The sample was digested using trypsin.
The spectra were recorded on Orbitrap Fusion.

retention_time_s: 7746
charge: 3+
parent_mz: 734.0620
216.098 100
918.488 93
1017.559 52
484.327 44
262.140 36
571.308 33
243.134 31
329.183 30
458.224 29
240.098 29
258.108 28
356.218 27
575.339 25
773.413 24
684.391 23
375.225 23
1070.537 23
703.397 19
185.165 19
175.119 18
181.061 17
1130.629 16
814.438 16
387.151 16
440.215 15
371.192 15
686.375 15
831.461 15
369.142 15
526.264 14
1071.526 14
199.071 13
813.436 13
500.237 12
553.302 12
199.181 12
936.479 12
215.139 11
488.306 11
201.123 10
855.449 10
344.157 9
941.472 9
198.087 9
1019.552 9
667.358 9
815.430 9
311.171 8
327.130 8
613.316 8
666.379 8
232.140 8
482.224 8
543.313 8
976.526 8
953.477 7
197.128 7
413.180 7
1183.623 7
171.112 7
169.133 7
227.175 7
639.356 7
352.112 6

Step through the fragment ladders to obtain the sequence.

The precursor at m/z 734.0620, charge 3+, has a neutral mass of 2199.164 Da.

y ions: C-terminus first, starting mass water plus a proton (19.018):
y2 262.140: +243.122 = a gap consistent with D + K, or R + S
y3 375.225: +113.085 = L/I
y4 488.306: +113.081 = L/I
y5 575.339: +87.033 = S
y6 703.397: +128.058 = Q
y7 831.461: +128.064 = Q
y8 918.488: +87.027 = S
y9 1017.559: +99.071 = V
y10 1130.629: +113.070 = L/I
Gap from the last y ion to MH+: 1069.54 = an unread stretch

b series read N-terminus first; origin at a proton (1.007):
b2 216.098: +215.091 = a gap consistent with N + T, or Q + S
b3 329.183: +113.085 = L/I
b4 458.224: +129.041 = E
b5 571.308: +113.084 = L/I
b6 684.391: +113.083 = L/I
b7 813.436: +129.045 = E
b9 1070.537: +257.101 = a gap consistent with A + W, or C(+57.02) + P, or E + Q
b10 1183.623: +113.086 = L/I

Combined: (215.091 Da)LELLE(257.101 Da)LVSQQSLL(243.122 Da). These steps give only the mass of each gap. Read L as L or I.

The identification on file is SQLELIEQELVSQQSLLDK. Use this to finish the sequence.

The gap of 215.091 is SQ, calculated 215.091.
The gap of 257.101 is QE, calculated 257.101.
The gap of 243.122 is DK, calculated 243.122.
Calculated mass 2199.163 Da; observed 2199.164 Da.

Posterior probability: 0.99
Peak assignments: 198.087 [b2-H2O], 199.071 [b2-NH3], 199.181 [internal-LI-CO], 201.123 [internal-SL], 215.139 [internal-LE-CO], 216.098 [b2], 227.175 [internal-LI], 240.098 [internal-EQ-H2O], 243.134 [internal-LE], 258.108 [internal-EQ], 262.140 [y2], 311.171 [b3-H2O], 329.183 [b3], 344.157 [internal-SQQ], 356.218 [internal-LEL], 369.142 [internal-EQE-H2O], 371.192 [internal-QLE], 375.225 [y3], 387.151 [internal-EQE], 440.215 [b4-H2O], 458.224 [b4], 488.306 [y4], 500.237 [internal-IEQE], 543.313 [a5], 553.302 [b5-H2O], 571.308 [b5], 575.339 [y5], 666.379 [b6-H2O], 667.358 [b6-NH3], 684.391 [b6], 686.375 [y6-NH3], 703.397 [y6], 813.436 [b7], 814.438 [y7-NH3], 815.430 [y14++], 831.461 [y7], 918.488 [y8], 1017.559 [y9], 1070.537 [b9], 1130.629 [y10], 1183.623 [b10]